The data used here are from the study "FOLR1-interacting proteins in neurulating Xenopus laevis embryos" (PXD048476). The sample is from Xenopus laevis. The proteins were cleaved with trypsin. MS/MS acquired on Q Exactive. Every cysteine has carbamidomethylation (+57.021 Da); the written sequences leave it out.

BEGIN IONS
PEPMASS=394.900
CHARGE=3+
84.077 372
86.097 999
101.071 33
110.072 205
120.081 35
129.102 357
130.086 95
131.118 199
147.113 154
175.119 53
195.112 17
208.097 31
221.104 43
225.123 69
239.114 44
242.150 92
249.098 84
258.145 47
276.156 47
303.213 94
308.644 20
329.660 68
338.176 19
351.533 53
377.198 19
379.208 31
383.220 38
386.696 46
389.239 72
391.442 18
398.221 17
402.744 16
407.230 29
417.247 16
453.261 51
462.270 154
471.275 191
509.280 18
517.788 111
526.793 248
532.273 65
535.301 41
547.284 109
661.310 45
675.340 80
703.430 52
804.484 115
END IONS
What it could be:
* LQHTSVKLEK 99%
Molecular formula: C52H91N15O16 | Monoisotopic mass: 1181.6768 Da | Matched intensity: 65% | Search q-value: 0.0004 | Neutral mass: 1181.678 Da | Residues the ladder does not order: S5-K7
Peaks accounted for: 86.097 -> immonium L/I, 129.102 -> y1-H2O, 526.793 -> y9-NH3++, 110.072 -> immonium H, 471.275 -> y8++, 147.113 -> y1, 462.270 -> y8-H2O++, 804.484 -> y7, 130.086 -> y1-NH3, 242.150 -> b2, 389.239 -> y3, 225.123 -> b2-NH3, 703.430 -> y6, 258.145 -> y2-H2O, 276.156 -> y2, 239.114 -> int. HT, 221.104 -> int. HT-H2O, 535.301 -> y9++, 101.071 -> immonium Q, 379.208 -> b3, 402.744 -> y7++